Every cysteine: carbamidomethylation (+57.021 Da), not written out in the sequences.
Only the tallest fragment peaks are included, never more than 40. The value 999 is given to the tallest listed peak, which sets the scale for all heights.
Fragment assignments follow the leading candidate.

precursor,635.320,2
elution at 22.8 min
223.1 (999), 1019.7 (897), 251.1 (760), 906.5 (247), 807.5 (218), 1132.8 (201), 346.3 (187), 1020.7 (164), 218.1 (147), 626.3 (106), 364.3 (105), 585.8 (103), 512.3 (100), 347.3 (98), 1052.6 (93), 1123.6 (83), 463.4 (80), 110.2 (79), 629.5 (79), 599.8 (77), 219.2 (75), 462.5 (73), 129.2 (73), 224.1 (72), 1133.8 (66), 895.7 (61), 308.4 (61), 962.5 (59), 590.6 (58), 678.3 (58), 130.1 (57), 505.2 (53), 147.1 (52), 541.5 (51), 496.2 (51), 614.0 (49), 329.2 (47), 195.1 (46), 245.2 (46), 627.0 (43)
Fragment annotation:
y(1)-H2O 129.2
y(1) 147.1
y(2) 218.1
a(2) 223.1
b(2) 251.1
y(3)-H2O 329.2
b(3)-H2O 346.3
b(3) 364.3
b(4) 463.4
parent-H2O 2+ 626.3
y(6) 678.3
y(7) 807.5
a(8) 895.7
y(8) 906.5
y(9) 1019.7
y(9) isotope 1020.7
b(9) 1052.6
b(10) 1123.6
y(10) 1132.8
y(10) isotope 1133.8
Top candidate: HILVESEDEAK (99%)
Modifications: none
Elemental formula: C54H88N14O21
Share of listed intensity explained: 78%
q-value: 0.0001
Precursor neutral mass: 1268.625 Da
Order not fixed by the main ion series: S6-E9

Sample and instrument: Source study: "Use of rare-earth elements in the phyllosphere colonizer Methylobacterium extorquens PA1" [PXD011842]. This one is from Methylorubrum extorquens PA1. Cleaved with trypsin. How were the spectra acquired? On Orbitrap Fusion, using HCD. Expect fragment mass errors of up to 0.5 m/z.